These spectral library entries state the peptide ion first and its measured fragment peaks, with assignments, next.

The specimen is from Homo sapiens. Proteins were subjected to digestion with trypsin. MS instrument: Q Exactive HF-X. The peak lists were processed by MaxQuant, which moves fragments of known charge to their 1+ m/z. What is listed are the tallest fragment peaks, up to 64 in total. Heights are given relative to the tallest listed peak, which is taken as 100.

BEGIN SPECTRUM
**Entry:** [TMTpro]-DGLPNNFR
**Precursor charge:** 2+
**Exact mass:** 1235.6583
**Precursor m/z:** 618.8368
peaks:
    (110.07 11)
    (112.09 4) [R-NH3 immonium]
    (115.09 3)
    (120.08 9) [F immonium]
    (158.09 8) [y1-NH3]
    (173.15 2)
    (175.12 29) [y1]
    (179.17 3)
    (212.10 8)
    (230.17 20)
    (232.18 5)
    (233.18 8)
    (288.20 7)
    (305.16 3) [y2-NH3]
    (305.21 15) [tag ion]
    (322.19 4) [y2]
    (323.22 7)
    (326.15 8) [int(PNN)]
    (348.26 5)
    (370.21 3)
    (376.25 11)
    (387.23 12)
    (388.29 8)
    (393.25 7)
    (419.20 5) [y3-NH3]
    (420.24 8) [b1]
    (429.21 3)
    (436.23 3) [y3]
    (445.22 3)
    (451.32 15)
    (473.21 5) [int(PNNF)]
    (477.26 7) [b2]
    (491.28 46)
    (533.25 3) [y4-NH3]
    (548.37 100)
    (562.35 17) [a3]
    (587.29 3)
    (590.35 67) [b3]
    (613.27 6)
    (630.30 16) [y5-NH3]
    (647.33 12) [y5]
    (647.44 10)
    (661.42 8)
    (673.39 3)
    (689.42 47)
    (746.51 3)
    (800.40 3) [y7-NH3]
    (802.43 3)
    (817.43 68) [y7]
    (903.48 3)
    (931.47 6)
    (947.54 3)
    (964.57 9)
    (1007.50 3)
    (1058.50 9)
    (1063.52 14)
    (1075.53 39)
    (1075.64 12)
    (1080.54 55)
    (1080.66 14)
    (1108.54 3)
    (1218.67 17)
    (1236.67 27) [precursor]
    (1236.78 23)
END SPECTRUM
Match probability: 99%

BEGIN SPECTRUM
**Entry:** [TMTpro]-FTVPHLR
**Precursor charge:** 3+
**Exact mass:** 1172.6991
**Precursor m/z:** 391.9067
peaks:
    (110.07 15) [H immonium]
    (112.09 1) [R-NH3 immonium]
    (115.09 1)
    (116.07 2)
    (120.08 14) [F immonium]
    (138.07 1)
    (156.11 1)
    (157.11 1) [y1-H2O]
    (158.09 4) [y1-NH3]
    (162.10 2)
    (166.06 11)
    (173.13 2)
    (175.12 33) [y1]
    (207.12 7) [int(PH-CO)]
    (210.73 2)
    (212.65 5)
    (213.13 17) [y3²⁺]
    (217.11 1)
    (218.13 1)
    (223.16 6) [int(HL-CO)]
    (228.17 1)
    (230.17 3)
    (235.12 41) [int(PH)]
    (248.19 1)
    (251.15 10) [int(HL)]
    (255.15 2)
    (271.18 5) [y2-NH3]
    (276.68 1)
    (288.20 20) [y2]
    (305.21 19) [tag ion]
    (347.22 2)
    (348.20 4) [int(PHL)]
    (364.25 3)
    (365.23 3)
    (373.20 1)
    (390.22 2)
    (408.24 10) [y3-NH3]
    (418.22 2)
    (424.29 16) [a1]
    (425.26 31) [y3]
    (435.25 1)
    (452.28 63) [b1]
    (462.28 1)
    (487.28 1)
    (504.30 1) [y4-H2O]
    (505.29 11) [y4-NH3]
    (507.33 3)
    (509.30 13)
    (509.34 2)
    (522.31 100) [y4]
    (525.34 10) [a2]
    (535.32 29) [b2-H2O]
    (540.29 1)
    (553.33 51) [b2]
    (577.41 2)
    (621.38 3) [y5]
    (624.40 4) [a3]
    (634.39 2) [b3-H2O]
    (652.40 4) [b3]
    (722.43 3) [y6]
    (869.50 1)
END SPECTRUM
Match probability: 99%

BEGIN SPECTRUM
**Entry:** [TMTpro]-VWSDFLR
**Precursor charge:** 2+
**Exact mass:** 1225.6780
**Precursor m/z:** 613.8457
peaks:
    (110.07 58)
    (112.09 7) [R-NH3 immonium]
    (115.09 6)
    (116.07 4)
    (120.08 33) [F immonium]
    (136.08 7)
    (158.09 8) [y1-NH3]
    (159.09 9) [W immonium]
    (175.12 41) [y1]
    (209.16 11)
    (230.17 11)
    (233.16 7)
    (233.18 6)
    (263.10 3)
    (266.12 5)
    (271.18 4) [y2-NH3]
    (279.13 10)
    (288.20 5) [y2]
    (300.44 4)
    (305.21 16) [tag ion]
    (318.71 3)
    (323.22 19)
    (350.13 4) [int(SDF)]
    (362.24 4)
    (364.72 4)
    (368.22 6)
    (376.29 4) [a1]
    (388.25 4)
    (389.15 4) [int(WSD)]
    (404.28 14) [b1]
    (418.24 3) [y3-NH3]
    (418.30 7)
    (419.26 5)
    (421.33 4)
    (435.27 39) [y3]
    (451.32 8)
    (452.25 14)
    (475.29 3)
    (487.32 4)
    (523.32 3)
    (533.33 10)
    (551.32 29)
    (590.36 3) [b2]
    (664.40 14)
    (671.44 4)
    (680.39 5)
    (695.39 16)
    (735.44 10)
    (736.34 5)
    (792.42 20) [b4]
    (806.38 4) [y6-NH3]
    (823.41 6) [y6]
    (939.49 5) [b5]
    (997.52 3)
    (1048.53 12)
    (1053.55 19)
    (1063.64 5)
    (1066.56 61)
    (1070.57 100)
    (1095.56 5)
    (1226.69 33) [precursor]
    (1309.76 3)
    (1373.75 4)
    (1484.79 3)
END SPECTRUM
Match probability: 98%

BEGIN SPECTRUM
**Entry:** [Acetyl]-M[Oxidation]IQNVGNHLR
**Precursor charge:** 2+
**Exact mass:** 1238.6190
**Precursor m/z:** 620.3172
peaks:
    (110.07 16) [H immonium]
    (112.09 4) [R-NH3 immonium]
    (115.09 3)
    (116.07 4)
    (120.08 7)
    (136.08 3)
    (148.04 3)
    (158.09 5) [y1-NH3]
    (162.06 10) [a1]
    (175.12 34) [y1]
    (190.05 100) [b1]
    (198.09 2)
    (209.28 12)
    (211.14 9)
    (225.10 2)
    (226.08 3)
    (226.12 3)
    (230.17 3)
    (239.14 3) [b2-CH4SO]
    (242.15 10) [int(IQ)]
    (243.11 4) [int(QN)]
    (251.15 5) [int(HL)]
    (288.20 8) [y2]
    (303.14 8) [b2]
    (305.22 6)
    (309.13 6) [int(GNH)]
    (311.17 3)
    (323.22 7)
    (356.19 7) [int(IQN)]
    (367.20 3) [b3-CH4SO]
    (408.24 7) [y3-NH3]
    (425.26 8) [y3]
    (451.32 3)
    (460.75 3)
    (468.28 3)
    (487.30 4)
    (522.28 4) [y4-NH3]
    (539.31 5) [y4]
    (579.30 8) [y5-NH3]
    (596.33 17) [y5]
    (597.33 18)
    (635.33 3)
    (695.39 9) [y6]
    (696.40 11)
    (776.39 2)
    (792.41 7) [y7-NH3]
    (793.41 7)
    (809.44 13) [y7]
    (810.44 30)
    (813.40 5)
    (820.41 3)
    (832.42 4)
    (903.45 3)
    (904.45 3)
    (920.48 6) [y8-NH3]
    (921.47 16)
    (937.50 5) [y8]
    (938.50 22)
    (948.47 3)
    (949.47 5)
    (1034.56 4)
    (1050.58 16) [y9]
    (1079.54 3)
    (1084.55 5)
END SPECTRUM
Match probability: 99%

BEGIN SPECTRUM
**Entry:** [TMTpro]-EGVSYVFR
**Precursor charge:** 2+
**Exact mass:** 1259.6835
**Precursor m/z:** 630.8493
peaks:
    (112.09 9) [R-NH3 immonium]
    (115.09 5)
    (116.07 8)
    (120.08 23) [F immonium]
    (136.08 35) [Y immonium]
    (157.10 2) [int(GV)]
    (158.09 16) [y1-NH3]
    (175.12 66) [y1]
    (190.10 13)
    (219.15 6) [int(VF-CO)]
    (223.11 7) [int(SY-CO)]
    (230.17 6)
    (235.14 3) [int(YV-CO)]
    (244.13 7) [int(GVS)]
    (247.14 4) [int(VF)]
    (251.10 11) [int(SY)]
    (262.16 4)
    (263.14 4) [int(YV)]
    (300.44 3)
    (305.16 22) [y2-NH3]
    (305.21 3) [tag ion]
    (322.19 14) [y2]
    (332.16 4) [int(VSY-H2O)]
    (350.17 6) [int(VSY)]
    (358.14 2)
    (361.19 5)
    (389.18 6)
    (401.21 6)
    (404.23 12) [y3-NH3]
    (406.26 4) [a1]
    (407.19 5) [int(GVSY)]
    (421.26 5) [y3]
    (429.21 3)
    (434.26 7) [b1]
    (491.28 8) [b2]
    (518.33 2)
    (562.35 5) [a3]
    (584.32 7) [y4]
    (590.35 11) [b3]
    (659.37 15) [b4-H2O]
    (671.35 6) [y5]
    (677.38 25) [b4]
    (679.31 3)
    (770.42 3) [y6]
    (812.45 6) [a5]
    (822.43 8) [b5-H2O]
    (827.44 36) [y7]
    (840.44 13) [b5]
    (939.52 5) [b6]
    (1013.50 3)
    (1028.52 4)
    (1031.53 5)
    (1069.53 5)
    (1080.54 5)
    (1082.53 19)
    (1085.54 20)
    (1088.55 11)
    (1099.55 98)
    (1104.57 100)
    (1106.64 4)
    (1107.56 3)
    (1128.55 4)
    (1131.56 6)
    (1260.69 18) [precursor]
END SPECTRUM
Match probability: 99%

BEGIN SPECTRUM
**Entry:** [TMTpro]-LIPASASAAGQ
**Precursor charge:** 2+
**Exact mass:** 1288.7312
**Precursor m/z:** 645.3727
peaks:
    (113.07 1)
    (141.07 3) [int(AS-H2O)]
    (141.10 2) [int(PA-CO)]
    (143.08 1) [int(AA)]
    (147.08 27) [y1]
    (159.08 6) [int(AS)]
    (169.06 2)
    (169.10 5) [int(PA)]
    (170.04 9)
    (175.12 1)
    (186.09 2) [y2-H2O]
    (187.07 15) [y2-NH3]
    (204.10 20) [y2]
    (212.10 3) [int(ASA-H2O)]
    (228.10 14) [int(SAS-H2O)]
    (230.11 2) [int(ASA)]
    (230.17 1)
    (238.12 14) [int(PAS-H2O)]
    (246.11 1) [int(SAS)]
    (256.13 8) [int(PAS)]
    (258.11 1) [y3-NH3]
    (275.14 4) [y3]
    (281.16 1)
    (288.20 4)
    (299.13 1)
    (305.21 3) [tag ion]
    (309.16 3)
    (327.17 1) [int(PASA)]
    (361.15 3)
    (378.18 3)
    (390.30 6) [a1]
    (396.19 8)
    (406.27 2)
    (414.20 1) [int(PASAS)]
    (418.30 37) [b1]
    (472.79 1)
    (503.39 5) [a2]
    (530.38 2)
    (531.38 100) [b2]
    (628.44 13) [b3]
    (671.48 2) [a4]
    (699.47 34) [b4]
    (758.51 2) [a5]
    (768.49 19) [b5-H2O]
    (786.51 15) [b5]
    (839.53 6) [b6-H2O]
    (857.54 3) [b6]
    (908.55 4)
    (926.56 12) [b7-H2O]
    (944.57 3) [b7]
    (969.61 1)
    (997.60 1) [b8-H2O]
    (1015.61 2) [b8]
END SPECTRUM
Match probability: 99%